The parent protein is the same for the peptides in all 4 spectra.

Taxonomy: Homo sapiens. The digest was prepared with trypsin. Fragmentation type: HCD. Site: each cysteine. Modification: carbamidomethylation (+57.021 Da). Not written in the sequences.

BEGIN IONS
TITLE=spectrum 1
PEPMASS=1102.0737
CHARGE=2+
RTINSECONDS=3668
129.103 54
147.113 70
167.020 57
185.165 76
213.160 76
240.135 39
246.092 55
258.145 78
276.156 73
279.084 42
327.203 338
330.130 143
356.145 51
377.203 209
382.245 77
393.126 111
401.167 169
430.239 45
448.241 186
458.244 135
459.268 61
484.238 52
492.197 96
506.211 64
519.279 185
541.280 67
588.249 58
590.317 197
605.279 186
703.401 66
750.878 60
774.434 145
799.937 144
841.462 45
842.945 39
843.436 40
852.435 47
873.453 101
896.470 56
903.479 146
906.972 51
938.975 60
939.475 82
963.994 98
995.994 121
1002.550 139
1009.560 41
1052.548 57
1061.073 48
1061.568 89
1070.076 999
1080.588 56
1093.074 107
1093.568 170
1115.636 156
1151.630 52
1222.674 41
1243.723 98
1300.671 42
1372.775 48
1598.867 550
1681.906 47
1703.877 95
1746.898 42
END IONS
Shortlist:
1. VLNMM[Oxidation]PEEKLVEALAAATEK 99%
Peak assignments: 1070.076 = p-CH4SO++; 1598.867 = y15+; 327.203 = b3+; 377.203 = y3+; 590.317 = y6+; 448.241 = y4+; 605.279 = b5+; 519.279 = y5+; 1093.568 = p-NH3++; 1115.636 = y11+; 903.479 = y9+; 774.434 = y8+; 799.937 = y15++; 1002.550 = y10+; 458.244 = b4+; 995.994 = y18++; 393.126 = internal NMM[Oxidation]; 1093.074 = p-H2O++; 873.453 = y16++; 1243.723 = y12+; 963.994 = y18-CH4SO++; 939.475 = y17++ isotope; 258.145 = y2-H2O+; 185.165 = a2+; 213.160 = b2+; 276.156 = y2+; 147.113 = y1+; 541.280 = b5-CH4SO+; 703.401 = y7+; 506.211 = internal LNMM[Oxidation]; 750.878 = b13++; 938.975 = y17++; 588.249 = b5-NH3+; 1052.548 = y19++; 246.092 = internal NM; 129.103 = y1-H2O+; 484.238 = internal PEEK; 356.145 = internal PEE; 906.972 = y17-CH4SO++; 1372.775 = y13+; 1681.906 = y16-CH4SO+; 1300.671 = b11+; 279.084 = internal MM[Oxidation]; 842.945 = b15++

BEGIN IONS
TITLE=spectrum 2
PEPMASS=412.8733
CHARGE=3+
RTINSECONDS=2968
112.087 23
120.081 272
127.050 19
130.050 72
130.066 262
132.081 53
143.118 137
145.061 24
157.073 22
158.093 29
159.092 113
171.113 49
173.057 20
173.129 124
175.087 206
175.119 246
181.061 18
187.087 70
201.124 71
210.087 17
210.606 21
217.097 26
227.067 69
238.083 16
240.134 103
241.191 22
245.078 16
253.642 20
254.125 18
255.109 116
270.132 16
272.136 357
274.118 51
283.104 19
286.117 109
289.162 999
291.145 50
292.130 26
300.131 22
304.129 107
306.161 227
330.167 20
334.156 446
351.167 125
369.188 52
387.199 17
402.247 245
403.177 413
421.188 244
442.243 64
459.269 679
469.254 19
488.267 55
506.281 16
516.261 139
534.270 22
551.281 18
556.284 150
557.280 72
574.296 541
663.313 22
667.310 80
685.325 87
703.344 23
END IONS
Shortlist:
1. FWSLEDGLNR 99%
Peak assignments: 289.162 = y2+; 459.269 = y4+; 574.296 = y5+; 334.156 = b2+; 403.177 = b3-H2O+; 272.136 = y2-NH3+; 120.081 = F immonium; 175.119 = y1+; 402.247 = y3+; 421.188 = b3+; 306.161 = a2+; 556.284 = y5-H2O+; 516.261 = b4-H2O+; 143.118 = internal GL-CO; 173.129 = internal SL-CO; 159.092 = W immonium; 685.325 = y6-H2O+; 201.124 = internal SL; 227.067 = internal ED-H2O; 442.243 = y4-NH3+; 274.118 = internal WS; 171.113 = internal GL; 158.093 = y1-NH3+; 145.061 = internal DG-CO; 112.087 = R-NH3 immonium; 703.344 = y6+; 534.270 = b4+; 663.313 = b5+; 173.057 = internal DG; 330.167 = internal SLE; 506.281 = a4+; 245.078 = internal ED

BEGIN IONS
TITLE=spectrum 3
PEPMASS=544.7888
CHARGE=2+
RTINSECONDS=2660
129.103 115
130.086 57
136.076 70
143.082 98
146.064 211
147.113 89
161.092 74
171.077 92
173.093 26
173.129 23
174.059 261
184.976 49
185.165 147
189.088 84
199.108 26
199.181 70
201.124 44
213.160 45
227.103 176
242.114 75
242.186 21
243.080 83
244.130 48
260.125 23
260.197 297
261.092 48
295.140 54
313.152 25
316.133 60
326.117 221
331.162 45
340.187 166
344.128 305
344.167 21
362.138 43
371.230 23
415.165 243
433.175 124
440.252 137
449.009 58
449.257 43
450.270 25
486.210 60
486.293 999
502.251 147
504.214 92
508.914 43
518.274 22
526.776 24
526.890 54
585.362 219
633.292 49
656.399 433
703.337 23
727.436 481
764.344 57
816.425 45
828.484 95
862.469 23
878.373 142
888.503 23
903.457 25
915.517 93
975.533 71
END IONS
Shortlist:
1. [Acetyl]-MSTAAVPELK 99%
Peak assignments: 486.293 = y4+; 727.436 = y7+; 656.399 = y6+; 344.128 = b3-H2O+; 260.197 = y2+; 174.059 = b1+; 415.165 = b4-H2O+; 585.362 = y5+; 146.064 = a1+; 227.103 = internal PE; 340.187 = internal PEL; 433.175 = b4+; 129.103 = y1-H2O+; 143.082 = internal AA; 828.484 = y8+; 915.517 = y9+; 171.077 = internal ST-H2O; 504.214 = b5+; 147.113 = y1+; 189.088 = internal ST; 243.080 = b2-H2O+; 242.114 = internal STA-H2O; 161.092 = internal ST-CO; 130.086 = y1-NH3+; 261.092 = b2+; 244.130 = internal TAA; 331.162 = internal STAA; 449.257 = y9-H2O++; 362.138 = b3+; 199.108 = internal PE-CO; 173.093 = internal TA; 371.230 = y3-H2O+; 260.125 = internal STA; 242.186 = y2-H2O+

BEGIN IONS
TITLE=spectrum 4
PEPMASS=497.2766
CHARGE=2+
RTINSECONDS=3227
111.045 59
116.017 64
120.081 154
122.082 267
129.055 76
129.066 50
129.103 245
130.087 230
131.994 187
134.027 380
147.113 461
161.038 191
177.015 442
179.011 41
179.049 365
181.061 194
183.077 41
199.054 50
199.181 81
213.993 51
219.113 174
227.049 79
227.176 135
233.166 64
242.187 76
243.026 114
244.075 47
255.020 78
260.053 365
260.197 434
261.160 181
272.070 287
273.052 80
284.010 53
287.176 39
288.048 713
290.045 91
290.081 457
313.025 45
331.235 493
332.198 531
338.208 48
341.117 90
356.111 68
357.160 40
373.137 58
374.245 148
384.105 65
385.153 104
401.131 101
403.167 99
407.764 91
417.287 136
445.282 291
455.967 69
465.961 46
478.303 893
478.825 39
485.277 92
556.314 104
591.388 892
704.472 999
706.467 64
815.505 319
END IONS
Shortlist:
1. CQ[Deamidated]LLFALK 99%
Peak assignments: 704.472 = y6+; 478.303 = y4+; 591.388 = y5+; 332.198 = internal LFA; 331.235 = y3+; 147.113 = y1+; 290.081 = b2+; 260.197 = y2+; 445.282 = internal LLFA; 272.070 = b2-H2O+; 129.103 = y1-H2O+; 130.087 = y1-NH3+; 261.160 = internal LF; 219.113 = internal FA; 120.081 = F immonium; 374.245 = internal LLF; 227.176 = internal LL; 385.153 = b3-H2O+; 403.167 = b3+; 199.181 = internal LL-CO; 273.052 = b2-NH3+; 242.187 = y2-H2O+; 233.166 = internal LF-CO

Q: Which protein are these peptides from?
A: Tudor-interacting repair regulator protein (NUDT16L1, Q9BRJ7).

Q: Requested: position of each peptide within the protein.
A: MSTAAVPELK (1-10), FWSLEDGLNR (71-80), CQLLFALK (171-178), VLNMMPEEKLVEALAAATEK (179-198).

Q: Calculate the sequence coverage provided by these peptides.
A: Together they cover 48 out of 211 residues (23%).